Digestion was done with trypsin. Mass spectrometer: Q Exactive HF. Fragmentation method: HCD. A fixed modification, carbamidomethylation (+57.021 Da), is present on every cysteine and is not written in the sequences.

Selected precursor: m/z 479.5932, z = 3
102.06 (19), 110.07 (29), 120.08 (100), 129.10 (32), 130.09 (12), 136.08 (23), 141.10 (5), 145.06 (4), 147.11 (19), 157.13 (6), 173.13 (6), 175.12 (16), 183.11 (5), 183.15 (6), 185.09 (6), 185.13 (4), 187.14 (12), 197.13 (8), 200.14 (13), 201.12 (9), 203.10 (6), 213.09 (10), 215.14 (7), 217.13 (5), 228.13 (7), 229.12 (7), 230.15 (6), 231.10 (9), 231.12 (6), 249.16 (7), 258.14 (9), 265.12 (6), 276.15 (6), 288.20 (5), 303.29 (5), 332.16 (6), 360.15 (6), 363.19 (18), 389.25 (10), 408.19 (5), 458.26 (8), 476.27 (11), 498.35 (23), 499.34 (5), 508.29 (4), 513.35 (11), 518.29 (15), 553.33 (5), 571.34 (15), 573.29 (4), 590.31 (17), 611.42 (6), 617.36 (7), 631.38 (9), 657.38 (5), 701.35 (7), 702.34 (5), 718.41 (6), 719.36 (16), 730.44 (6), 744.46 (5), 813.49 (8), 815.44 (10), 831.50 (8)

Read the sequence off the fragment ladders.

With m/z 479.5932 and charge 3+, the precursor has a neutral mass of 1435.758 Da.

y ladder (C-terminus first), start = water + proton (19.018):
y1 147.11: +128.09 = K
y2 276.15: +129.04 = E
y3 363.19: +87.04 = S
y4 476.27: +113.08 = L/I
y5 590.31: +114.04 = N
y6 719.36: +129.05 = E
Delta (MH+ - last y): 717.41 = a gap, left open

b series, read from the N-terminus, starting from a proton (1.007):
b2 230.15: +229.14 = a gap that could be K + T
b4 458.26: +228.11 = a gap that could be D + L/I, or E + V, or M + P
b5 571.34: +113.08 = L/I
b6 718.41: +147.07 = F

Sequence with mass gaps: <gap 229.14><gap 228.11>LFENLSEK. Leu and Ile weigh the same, so both are written L.

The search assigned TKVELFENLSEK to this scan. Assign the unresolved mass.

TK accounts for the 229.14 gap (calc. 229.143).
VE accounts for the 228.11 gap (calc. 228.111).
Its calculated mass is 1435.756 Da, and the precursor gives 1435.758.

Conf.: 99%
Peaks accounted for:
102.06  imm E
120.08  imm F
129.10  y1-H2O
130.09  y1-NH3
147.11  y1
230.15  b2
258.14  y2-H2O
276.15  y2
363.19  y3
458.26  b4
476.27  y4
553.33  b5-H2O
571.34  b5
573.29  y5-NH3
590.31  y5
701.35  y6-H2O
718.41  b6
719.36  y6
Probable co-eluting peptide: KHLEINPDHSIIETLR (4+), giving y1 175.12, y2 288.20, y3 389.25, b4 508.29, y4 518.29, y5 631.38, y6 744.46, y7 831.50